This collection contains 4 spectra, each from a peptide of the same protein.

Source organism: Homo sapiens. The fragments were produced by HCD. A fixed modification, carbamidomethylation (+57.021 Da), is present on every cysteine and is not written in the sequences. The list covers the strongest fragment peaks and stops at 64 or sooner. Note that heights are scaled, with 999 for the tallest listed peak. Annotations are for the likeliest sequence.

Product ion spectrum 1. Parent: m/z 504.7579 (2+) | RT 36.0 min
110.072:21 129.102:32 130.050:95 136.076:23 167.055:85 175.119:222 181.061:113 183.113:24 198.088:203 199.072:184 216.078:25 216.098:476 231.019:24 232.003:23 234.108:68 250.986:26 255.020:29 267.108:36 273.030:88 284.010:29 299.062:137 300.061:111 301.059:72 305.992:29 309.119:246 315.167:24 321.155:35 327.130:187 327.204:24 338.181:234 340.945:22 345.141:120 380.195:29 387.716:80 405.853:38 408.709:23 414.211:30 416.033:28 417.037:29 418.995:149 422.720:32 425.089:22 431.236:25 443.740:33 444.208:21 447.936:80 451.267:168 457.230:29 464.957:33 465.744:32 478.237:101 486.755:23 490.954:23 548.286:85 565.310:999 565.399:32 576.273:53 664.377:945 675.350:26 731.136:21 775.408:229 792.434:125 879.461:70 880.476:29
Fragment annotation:
y1: 175.12
y2: 338.18
y3: 451.27
y4: 565.31
y5: 664.38
y6: 792.43
y7: 879.46
b1: 130.05
b3: 345.14
b4: 444.21
y2-NH3: 321.16
y4-NH3: 548.29
y6-NH3: 775.41
y7-H2O++: 431.24
b2-H2O: 199.07
b3-H2O: 327.13
internal SQ-H2O: 198.09
internal SQ: 216.10
internal SQV: 315.17
internal VNL: 327.20
imm(Y): 136.08
Possible sequences: {"(+42.01)-SSQVNLYR": "confident"}

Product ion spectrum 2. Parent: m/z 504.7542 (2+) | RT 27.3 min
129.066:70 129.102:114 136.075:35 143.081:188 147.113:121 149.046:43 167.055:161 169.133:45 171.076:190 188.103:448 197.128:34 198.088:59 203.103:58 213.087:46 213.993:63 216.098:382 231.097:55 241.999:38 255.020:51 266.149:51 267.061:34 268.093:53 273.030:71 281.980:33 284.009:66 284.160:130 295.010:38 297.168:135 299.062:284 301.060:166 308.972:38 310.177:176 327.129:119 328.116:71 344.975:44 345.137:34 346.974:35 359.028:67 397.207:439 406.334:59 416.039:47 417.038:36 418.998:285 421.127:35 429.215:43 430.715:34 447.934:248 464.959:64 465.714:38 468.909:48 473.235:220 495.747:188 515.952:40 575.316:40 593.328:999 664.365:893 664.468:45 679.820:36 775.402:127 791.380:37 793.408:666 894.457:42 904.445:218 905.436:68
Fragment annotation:
y1: 147.11
y2: 310.18
y3: 397.21
y5: 593.33
y5++: 297.17
y6: 664.37
y7: 793.41
y8: 894.46
b2: 216.10
b3: 345.14
y1-H2O: 129.10
y5-H2O: 575.32
y7-H2O: 775.40
b2-H2O: 198.09
b3-H2O: 327.13
b3-NH3: 328.12
a2: 188.10
precursor-H2O++: 495.75
internal PV-CO: 169.13
internal PV: 197.13
internal TE-CO: 203.10
internal TE-H2O: 213.09
internal TE: 231.10
internal PVS-H2O: 266.15
internal PVS: 284.16
imm(Y): 136.08
Possible sequences: {"NTEAPVSYK": "confident"}

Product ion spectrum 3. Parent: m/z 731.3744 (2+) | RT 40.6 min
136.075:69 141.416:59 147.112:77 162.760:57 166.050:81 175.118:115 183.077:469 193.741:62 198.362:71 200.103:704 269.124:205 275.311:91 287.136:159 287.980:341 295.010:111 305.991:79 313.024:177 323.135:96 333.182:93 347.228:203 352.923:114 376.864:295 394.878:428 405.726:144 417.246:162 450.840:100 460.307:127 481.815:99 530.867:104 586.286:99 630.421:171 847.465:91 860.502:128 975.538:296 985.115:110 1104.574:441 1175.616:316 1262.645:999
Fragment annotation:
y1: 147.11
y3: 347.23
y4: 460.31
y6: 630.42
y8: 860.50
y9: 975.54
y10: 1104.57
y11: 1175.62
y12: 1262.65
b2: 200.10
b3: 287.14
b2-NH3: 183.08
b3-H2O: 269.12
Possible sequences: {"AQSAEDQ(+0.98)TGLLTVK": "confident"}

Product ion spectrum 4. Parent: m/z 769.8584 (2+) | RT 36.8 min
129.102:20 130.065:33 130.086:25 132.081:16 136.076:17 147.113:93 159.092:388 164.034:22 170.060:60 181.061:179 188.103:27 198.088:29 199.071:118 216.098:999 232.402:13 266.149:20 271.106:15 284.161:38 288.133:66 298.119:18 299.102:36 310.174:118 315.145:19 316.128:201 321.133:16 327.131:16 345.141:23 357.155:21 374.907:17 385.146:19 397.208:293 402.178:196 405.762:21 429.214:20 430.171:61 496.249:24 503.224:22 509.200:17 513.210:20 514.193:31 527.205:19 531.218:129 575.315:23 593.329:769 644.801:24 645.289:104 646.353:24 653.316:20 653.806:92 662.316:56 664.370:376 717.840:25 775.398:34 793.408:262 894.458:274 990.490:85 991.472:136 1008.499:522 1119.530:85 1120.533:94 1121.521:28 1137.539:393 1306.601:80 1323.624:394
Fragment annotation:
y1: 147.11
y2: 310.17
y3: 397.21
y5: 593.33
y6: 664.37
y7: 793.41
y8: 894.46
y9: 1008.50
y10: 1137.54
y11: 1323.62
y11++: 662.32
b2: 216.10
b3: 402.18
b4: 531.22
y1-H2O: 129.10
y1-NH3: 130.09
y5-H2O: 575.32
y6-H2O: 646.35
y7-H2O: 775.40
y9-H2O: 990.49
y9-NH3: 991.47
y10-H2O: 1119.53
y11-NH3: 1306.60
y11-H2O++: 653.32
y11-NH3++: 653.81
b2-H2O: 198.09
b2-NH3: 199.07
b3-NH3: 385.15
b4-H2O: 513.21
b4-NH3: 514.19
a2: 188.10
a4: 503.22
internal PVS-H2O: 266.15
internal PVS: 284.16
internal WE-CO: 288.13
internal WE-H2O: 298.12
internal QW: 315.15
internal WE: 316.13
internal ENT-H2O: 327.13
internal ENT: 345.14
internal WEN: 430.17
imm(Y): 136.08
imm(W): 159.09
y10-H2O isotope: 1120.53
Possible sequences: {"SQWENTEAPVSYK": "confident"}

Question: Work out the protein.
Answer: Zinc finger protein with KRAB and SCAN domains 4 (ZKSCAN4, Q969J2).

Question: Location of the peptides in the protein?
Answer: AQSAEDQTGLLTVK (13-26), SSQVNLYR (239-246), SQWENTEAPVSYK (476-488), NTEAPVSYK (480-488).

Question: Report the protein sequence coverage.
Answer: Coverage 6% (35/545 residues).